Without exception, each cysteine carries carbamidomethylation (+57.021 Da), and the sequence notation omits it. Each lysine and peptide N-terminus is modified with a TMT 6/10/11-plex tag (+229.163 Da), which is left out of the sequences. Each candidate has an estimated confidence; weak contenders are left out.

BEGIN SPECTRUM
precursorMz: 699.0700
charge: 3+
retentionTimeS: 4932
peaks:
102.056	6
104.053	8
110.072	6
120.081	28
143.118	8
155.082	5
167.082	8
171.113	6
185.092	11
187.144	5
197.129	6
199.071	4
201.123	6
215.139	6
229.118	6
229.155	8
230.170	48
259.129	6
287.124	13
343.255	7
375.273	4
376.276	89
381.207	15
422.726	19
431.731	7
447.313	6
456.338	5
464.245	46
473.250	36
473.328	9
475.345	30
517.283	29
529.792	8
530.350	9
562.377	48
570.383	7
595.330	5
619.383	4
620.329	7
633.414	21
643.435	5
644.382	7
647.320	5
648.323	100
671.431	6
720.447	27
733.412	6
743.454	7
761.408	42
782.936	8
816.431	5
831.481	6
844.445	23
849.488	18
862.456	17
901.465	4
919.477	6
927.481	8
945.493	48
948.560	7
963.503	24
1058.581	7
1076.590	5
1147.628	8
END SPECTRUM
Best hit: ASEMITTLAVESASVK
Confidence in the match: 90%
Monoisotopic mass: 2094.1648 Da
Explained intensity: 66%
Backbone bonds with an ion: 13 of 15
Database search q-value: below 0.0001
Protein: A-kinase anchor protein 12 (Akap12, Q9WTQ5)
Protein's organism: Mus musculus
Neutral mass: 2094.188 Da
Residues whose order the peaks leave open: A1-E3
Labelled peaks: 376.276 [y1], 475.345 [y2], 562.377 [y3], 633.414 [y4], 720.447 [y5], 849.488 [y6], 948.560 [y7], 517.283 [b3], 648.323 [b4], 761.408 [b5], 862.456 [b6], 963.503 [b7], 1076.590 [b8], 1147.628 [b9], 831.481 [y6-H2O], 844.445 [b6-H2O], 945.493 [b7-H2O], 1058.581 [b8-H2O], 620.329 [a4], 733.412 [a5], 143.118 [AV-CO internal], 171.113 [AV internal], 187.144 [IT-CO internal], 197.129 [IT-H2O internal], 201.123 [VE-CO internal], 215.139 [IT internal], 229.118 [VE internal], 102.056 [imm(E)], 104.053 [imm(M)], 230.170 [intact tag]
Looks chimeric with: ELATVLSDQPGLLGPK (3+, m/z 699.42): 473.328 [y2], 530.350 [y3], 643.435 [y4], 644.382 [b4], 743.454 [b5]

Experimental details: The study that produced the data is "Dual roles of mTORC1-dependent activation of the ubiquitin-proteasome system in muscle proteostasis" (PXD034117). The sample was sourced from Mus musculus. Experimental condition: material: skeletal muscle. The digestion used trypsin. Tandem mass spectra were obtained on Q Exactive HF.